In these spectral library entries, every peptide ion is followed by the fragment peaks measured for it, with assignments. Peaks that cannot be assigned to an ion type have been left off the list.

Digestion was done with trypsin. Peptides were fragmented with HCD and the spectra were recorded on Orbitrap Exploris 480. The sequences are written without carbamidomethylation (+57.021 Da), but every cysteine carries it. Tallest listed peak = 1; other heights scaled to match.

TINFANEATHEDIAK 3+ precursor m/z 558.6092
• (110.07 0.35) (imm. H)
• (120.08 0.50) (imm. F)
• (129.10 0.51) (y1-H2O)
• (130.09 0.23) (y1-NH3)
• (147.11 0.44) (y1)
• (187.14 1.00) (a2)
• (201.12 0.21) (y2-NH3)
• (215.14 0.16) (b2)
• (218.15 0.10) (y2)
• (712.36 0.08) (y6)
• (813.41 0.08) (y7)
• (884.45 0.09) (y8)
• (1127.53 0.10) (y10)
• (1198.57 0.08) (y11)
Assignment confidence: almost certain

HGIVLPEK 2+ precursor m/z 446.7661
• (110.07 1.00) (imm. H)
• (129.10 0.59) (y1-H2O)
• (130.09 0.39) (y1-NH3)
• (143.12 0.05) (internal GI-CO)
• (147.11 0.49) (y1)
• (167.09 0.05) (a2)
• (171.11 0.05) (internal GI)
• (185.16 0.10) (internal IV-CO)
• (195.09 0.30) (b2)
• (199.11 0.07) (internal PE-CO)
• (213.16 0.06) (internal IV)
• (227.10 0.13) (internal PE)
• (258.14 0.11) (y2-H2O)
• (270.18 0.12) (internal GIV)
• (276.16 0.08) (y2)
• (280.18 0.04) (a3)
• (290.16 0.07) (b3-H2O)
• (308.17 0.22) (b3)
• (355.20 0.04) (y3-H2O)
• (373.21 0.46) (y3)
• (379.24 0.06) (a4)
• (407.24 0.40) (b4)
• (486.29 0.07) (y4)
• (492.33 0.13) (a5)
• (520.32 0.58) (b5)
• (585.36 0.04) (y5)
• (698.44 0.03) (y6)
• (746.42 0.05) (b7)
• (755.47 0.14) (y7)
Assignment confidence: almost certain

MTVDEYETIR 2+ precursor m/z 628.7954
• (136.08 0.14) (imm. Y)
• (158.09 0.05) (y1-NH3)
• (173.13 0.29) (internal TV-CO)
• (175.12 0.36) (y1)
• (183.11 0.06) (internal TV-H2O)
• (187.11 0.03) (internal VD-CO)
• (187.14 0.05) (internal TI-CO)
• (201.12 0.13) (internal TV)
• (205.10 0.39) (a2)
• (215.08 0.37) (b2-H2O)
• (215.10 0.05) (internal VD)
• (215.14 0.03) (internal TI)
• (233.10 0.30) (b2)
• (245.08 0.05) (internal DE)
• (271.18 0.09) (y2-NH3)
• (288.20 0.07) (y2)
• (314.15 0.10) (b3-H2O)
• (316.15 0.05) (internal TVD)
• (344.14 0.03) (internal VDE)
• (389.25 0.12) (y3)
• (518.29 0.14) (y4)
• (681.36 0.37) (y5)
• (792.39 0.07) (y6-H2O)
• (810.40 0.44) (y6)
• (907.42 0.05) (y7-H2O)
• (925.42 1.00) (y7)
• (1006.48 0.03) (y8-H2O)
• (1024.49 0.72) (y8)
• (1107.53 0.03) (y9-H2O)
• (1125.54 0.32) (y9)
Assignment confidence: almost certain

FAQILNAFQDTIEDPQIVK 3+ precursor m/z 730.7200
• (120.08 0.99) (imm. F)
• (129.10 0.15) (y1-H2O)
• (130.09 0.09) (y1-NH3)
• (147.11 0.17) (y1)
• (186.09 0.05) (internal NA)
• (187.14 0.07) (internal TI-CO)
• (191.12 0.17) (a2)
• (197.13 0.05) (internal TI-H2O)
• (200.10 0.06) (internal AQ)
• (200.14 0.06) (internal LN-CO)
• (214.15 0.06) (internal QI-CO)
• (215.14 0.06) (internal TI)
• (219.11 0.16) (b2)
• (226.12 0.24) (internal PQ)
• (228.13 0.09) (internal LN)
• (242.15 0.06) (internal QI)
• (243.13 0.05) (internal IE)
• (244.09 0.08) (internal QD)
• (246.18 0.12) (y2)
• (276.13 0.08) (internal FQ)
• (299.17 0.07) (internal LNA)
• (313.19 0.04) (internal AQI)
• (333.16 0.08) (internal NAF)
• (339.20 0.17) (internal PQI)
• (341.15 0.06) (internal DPQ)
• (347.17 0.40) (b3)
• (359.27 0.10) (y3)
• (391.16 0.05) (internal FQD)
• (432.26 0.06) (a4)
• (438.27 0.10) (internal PQIV)
• (454.23 0.05) (internal DPQI)
• (460.26 0.19) (b4)
• (470.19 0.08) (internal EDPQ)
• (573.34 0.09) (b5)
• (584.38 1.00) (y5)
• (670.35 0.09) (b6-NH3)
• (687.38 0.10) (b6)
• (699.40 0.19) (y6)
• (741.39 0.10) (b7-NH3)
• (758.42 0.21) (b7)
• (810.43 0.06) (y7-H2O)
• (828.45 0.51) (y7)
• (905.48 0.05) (b8)
• (941.53 0.19) (y8)
• (1042.58 0.12) (y9)
• (1139.59 0.06) (y10-H2O)
• (1157.60 0.18) (y10)
• (1268.64 0.05) (y11-NH3)
• (1285.66 0.05) (y11)
Assignment confidence: almost certain

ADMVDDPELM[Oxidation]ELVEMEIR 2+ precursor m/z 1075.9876
• (175.12 0.33) (y1)
• (187.07 0.17) (b2)
• (199.11 0.12) (internal PE-CO)
• (203.12 0.23) (internal MV-CO)
• (213.09 0.10) (internal DP)
• (227.10 0.27) (internal PE)
• (231.12 0.14) (internal MV)
• (247.08 0.10) (internal DM)
• (288.20 0.39) (y2)
• (290.12 0.10) (a3)
• (318.11 1.00) (b3)
• (330.13 0.13) (internal VDD)
• (340.19 0.19) (internal PEL)
• (342.13 0.10) (internal DPE)
• (346.14 0.20) (internal DMV)
• (389.19 0.17) (a4)
• (417.18 0.20) (b4)
• (417.25 0.22) (y3)
• (461.17 0.14) (internal DMVD)
• (532.21 0.09) (b5)
• (548.29 0.38) (y4)
• (616.26 0.09) (internal PELM[Oxidation]E)
• (647.23 0.11) (b6)
• (677.33 0.70) (y5)
• (752.87 0.20) (y12++)
• (753.37 0.29) (y12++ isotope)
• (776.40 0.47) (y6)
• (889.48 0.33) (y7)
• (1018.52 0.42) (y8)
• (1101.56 0.31) (y9-CH4SO)
• (1165.56 0.30) (y9)
• (1214.65 0.24) (y10-CH4SO)
• (1278.64 0.20) (y10)
• (1279.65 0.23) (y10 isotope)
• (1407.69 0.09) (y11)
• (1408.70 0.09) (y11 isotope)
• (1440.74 0.65) (y12-CH4SO)
• (1441.74 0.82) (y12-CH4SO isotope)
• (1504.74 0.40) (y12)
• (1505.74 0.59) (y12 isotope)
• (1555.77 0.10) (y13-CH4SO)
• (1556.77 0.14) (y13-CH4SO isotope)
• (1619.76 0.10) (y13)
• (1670.79 0.17) (y14-CH4SO)
• (1671.80 0.20) (y14-CH4SO isotope)
• (1734.79 0.11) (y14)
• (1735.80 0.21) (y14 isotope)
Assignment confidence: almost certain